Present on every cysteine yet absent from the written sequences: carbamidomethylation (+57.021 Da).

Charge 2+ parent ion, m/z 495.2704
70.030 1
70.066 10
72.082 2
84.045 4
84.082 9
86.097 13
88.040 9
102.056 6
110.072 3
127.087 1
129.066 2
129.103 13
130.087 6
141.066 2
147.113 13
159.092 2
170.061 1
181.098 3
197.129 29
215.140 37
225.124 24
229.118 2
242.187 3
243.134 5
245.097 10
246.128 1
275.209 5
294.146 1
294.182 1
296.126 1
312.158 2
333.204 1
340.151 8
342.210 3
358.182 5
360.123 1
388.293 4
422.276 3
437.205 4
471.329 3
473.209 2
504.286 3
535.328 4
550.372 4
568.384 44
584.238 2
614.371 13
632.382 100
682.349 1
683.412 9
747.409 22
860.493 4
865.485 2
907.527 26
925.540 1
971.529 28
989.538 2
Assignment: ELDPM[Oxidation]LKK, 99%
Error: -0.1 ppm; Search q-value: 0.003; Precursor neutral mass: 988.526 Da
Fragment annotation: 70.07 imm. P | 84.05 imm. E-18 | 84.08 imm. K-17 | 86.10 imm. L/I | 88.04 imm. D | 102.06 a1 | 129.10 y1-18 | 130.09 y1-17 | 147.11 y1 | 215.14 a2 | 225.12 b2-18 | 229.12 internal-LD | 242.19 internal-LK | 243.13 b2 | 245.10 internal-PM[Oxidation] | 275.21 y2 | 340.15 b3-18 | 358.18 internal-PM[Oxidation]L | 360.12 internal-DPM[Oxidation] | 388.29 y3 | 437.21 b4-18 | 471.33 y4-64 | 473.21 internal-LDPM[Oxidation] | 535.33 y4 | 568.38 y5-64 | 584.24 b5-18 | 632.38 y5 | 683.41 y6-64 | 747.41 y6 | 860.49 y7 | 989.54 parent

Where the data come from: The sample under study is from Enterobacter cloacae. Experimental condition: strain: ATCC 23355; material: cell lysate; extract: streptavidin enrichment of click-labelled proteins. The enzyme used for digestion was trypsin. The mass spectrometer was Q Exactive Plus. The software merged each recognised isotope cluster into one peak at charge 1.